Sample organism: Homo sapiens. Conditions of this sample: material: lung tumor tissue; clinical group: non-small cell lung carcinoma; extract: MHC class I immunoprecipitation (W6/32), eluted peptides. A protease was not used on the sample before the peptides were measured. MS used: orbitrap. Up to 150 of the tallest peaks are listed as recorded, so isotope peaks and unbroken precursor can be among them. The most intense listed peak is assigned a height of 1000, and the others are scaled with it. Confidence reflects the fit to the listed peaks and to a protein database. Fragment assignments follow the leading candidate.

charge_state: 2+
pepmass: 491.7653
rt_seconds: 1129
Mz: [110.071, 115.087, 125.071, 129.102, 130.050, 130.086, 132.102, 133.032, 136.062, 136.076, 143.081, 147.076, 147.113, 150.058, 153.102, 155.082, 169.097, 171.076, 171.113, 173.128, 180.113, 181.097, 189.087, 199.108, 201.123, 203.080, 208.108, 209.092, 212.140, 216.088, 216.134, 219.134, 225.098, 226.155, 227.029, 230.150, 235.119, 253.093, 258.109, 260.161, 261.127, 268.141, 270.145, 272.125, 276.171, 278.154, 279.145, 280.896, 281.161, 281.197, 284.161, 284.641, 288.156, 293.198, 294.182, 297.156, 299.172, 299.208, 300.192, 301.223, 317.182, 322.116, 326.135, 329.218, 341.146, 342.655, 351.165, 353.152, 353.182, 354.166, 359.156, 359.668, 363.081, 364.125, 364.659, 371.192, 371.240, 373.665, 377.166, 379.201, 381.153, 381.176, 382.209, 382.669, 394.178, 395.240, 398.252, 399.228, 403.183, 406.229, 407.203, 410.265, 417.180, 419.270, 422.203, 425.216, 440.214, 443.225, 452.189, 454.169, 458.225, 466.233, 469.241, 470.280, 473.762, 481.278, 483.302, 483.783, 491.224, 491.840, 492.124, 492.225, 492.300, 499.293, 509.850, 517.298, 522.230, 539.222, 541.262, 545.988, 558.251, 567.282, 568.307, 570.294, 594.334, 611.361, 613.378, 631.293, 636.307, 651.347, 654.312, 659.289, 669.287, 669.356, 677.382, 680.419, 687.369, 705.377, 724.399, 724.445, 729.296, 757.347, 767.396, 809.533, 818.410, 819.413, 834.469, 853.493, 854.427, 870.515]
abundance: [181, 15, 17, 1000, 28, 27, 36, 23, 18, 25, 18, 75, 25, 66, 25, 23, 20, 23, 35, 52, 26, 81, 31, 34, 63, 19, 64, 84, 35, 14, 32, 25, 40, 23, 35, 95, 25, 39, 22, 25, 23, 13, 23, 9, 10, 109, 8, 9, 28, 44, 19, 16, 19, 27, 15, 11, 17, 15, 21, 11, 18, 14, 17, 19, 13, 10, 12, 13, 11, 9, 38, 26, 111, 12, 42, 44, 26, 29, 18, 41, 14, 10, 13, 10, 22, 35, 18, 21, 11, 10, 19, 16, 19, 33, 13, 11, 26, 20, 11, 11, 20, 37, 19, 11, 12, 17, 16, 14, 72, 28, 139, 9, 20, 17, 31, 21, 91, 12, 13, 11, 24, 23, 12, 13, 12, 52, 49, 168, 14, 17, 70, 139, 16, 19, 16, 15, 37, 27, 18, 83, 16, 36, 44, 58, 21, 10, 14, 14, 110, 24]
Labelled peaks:
mz,ion
150.058,y1 +M
278.154,y2 +K
379.201,y3 +T
466.233,y4 +S
567.282,y5 +T
654.312,y6 +S
767.396,y7 +I
854.427,y8 +S
216.134,b2 +KS
329.218,b3 +I
517.298,b5 +ST
705.377,b7 +ST
261.127,y2-NH3
636.307,y6-H2O
199.108,b2-NH3
399.228,b4-NH3
499.293,b5-H2O
687.369,b7-H2O
301.223,a3
677.382,a7
Top hit: KSISTSTKM
Reliability: very strong, 99%
Alternatives: none
Mods: none | Theoretical neutral mass: 981.5165 Da | Explained intensity: 14% | Bond coverage: 8 of 8 | Source protein: DnaJ homolog subfamily B member 6 (DNAJB6, O75190) | Observed mass: 981.516 Da